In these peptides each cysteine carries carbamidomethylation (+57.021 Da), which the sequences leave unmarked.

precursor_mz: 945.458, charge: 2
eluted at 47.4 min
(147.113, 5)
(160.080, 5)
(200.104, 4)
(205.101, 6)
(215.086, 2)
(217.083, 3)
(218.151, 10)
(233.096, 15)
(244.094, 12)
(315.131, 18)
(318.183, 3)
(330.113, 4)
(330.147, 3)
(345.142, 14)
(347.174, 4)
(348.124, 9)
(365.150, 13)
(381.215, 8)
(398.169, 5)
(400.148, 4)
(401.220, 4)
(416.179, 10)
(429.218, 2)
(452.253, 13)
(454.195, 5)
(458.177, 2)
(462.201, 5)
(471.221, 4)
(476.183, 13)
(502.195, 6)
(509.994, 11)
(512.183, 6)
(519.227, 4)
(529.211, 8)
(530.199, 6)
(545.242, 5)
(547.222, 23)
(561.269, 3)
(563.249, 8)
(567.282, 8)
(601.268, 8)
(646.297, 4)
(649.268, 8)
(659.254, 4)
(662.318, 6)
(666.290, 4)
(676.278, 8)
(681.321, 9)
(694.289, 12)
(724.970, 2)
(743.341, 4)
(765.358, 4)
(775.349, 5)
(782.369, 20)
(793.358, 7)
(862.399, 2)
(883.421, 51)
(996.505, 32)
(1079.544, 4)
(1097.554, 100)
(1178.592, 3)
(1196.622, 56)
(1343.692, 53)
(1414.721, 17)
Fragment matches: 147.113 (y1+), 218.151 (y2+), 381.215 (y3+), 452.253 (y4+), 567.282 (y5+), 681.321 (y6+), 782.369 (y7+), 883.421 (y8+), 996.505 (y9+), 1097.554 (y10+), 1196.622 (y11+), 1343.692 (y12+), 1414.721 (y13+), 233.096 (b2+), 348.124 (b3+), 476.183 (b4+), 547.222 (b5+), 694.289 (b6+), 793.358 (b7+), 1079.544 (y10-H2O+), 215.086 (b2-H2O+), 330.113 (b3-H2O+), 458.177 (b4-H2O+), 529.211 (b5-H2O+), 530.199 (b5-NH3+), 676.278 (b6-H2O+), 775.349 (b7-H2O+), 205.101 (a2+), 519.227 (a5+), 666.290 (a6+), 765.358 (a7+), 200.104 (QA internal), 217.083 (TD internal), 244.094 (DQ internal), 315.131 (DQA internal), 318.183 (AFV internal), 345.142 (TDQ internal), 347.174 (QAF internal), 416.179 (TDQA internal), 462.201 (DQAF internal)
Leading candidate: MTDQAFVTLTTNDAYAK
Estimated confidence: near certain, 99%
Modifications: none | Elemental formula: C82H128N20O29S | Calculated mass: 1888.8877 Da | Backbone bonds with an ion: 15 of 16 | Precursor neutral mass: 1888.901 Da | Order taken from the database: M1-T2

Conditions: This one is from Homo sapiens. Enzymatic digestion was performed using trypsin. Fragmentation technique: HCD.